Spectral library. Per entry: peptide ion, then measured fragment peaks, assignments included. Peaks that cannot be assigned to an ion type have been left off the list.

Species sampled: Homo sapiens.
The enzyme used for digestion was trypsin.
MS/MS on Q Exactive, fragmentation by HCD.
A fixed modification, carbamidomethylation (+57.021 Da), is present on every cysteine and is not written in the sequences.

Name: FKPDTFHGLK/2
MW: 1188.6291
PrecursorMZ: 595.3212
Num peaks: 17
84.081 20 immonium K-NH3
86.097 32 immonium L/I
110.072 7 immonium H
120.081 16 immonium F
129.102 100 y1-H2O
130.086 4 y1-NH3
147.113 7 y1
276.170 6 b2
314.134 2 int. PDT
317.217 4 y3
454.276 6 y4
457.740 2 y8++
598.262 4 int. PDTFH
655.281 4 int. PDTFHG
702.390 5 y6
817.421 3 y7
914.471 14 y8
Match probability: 99%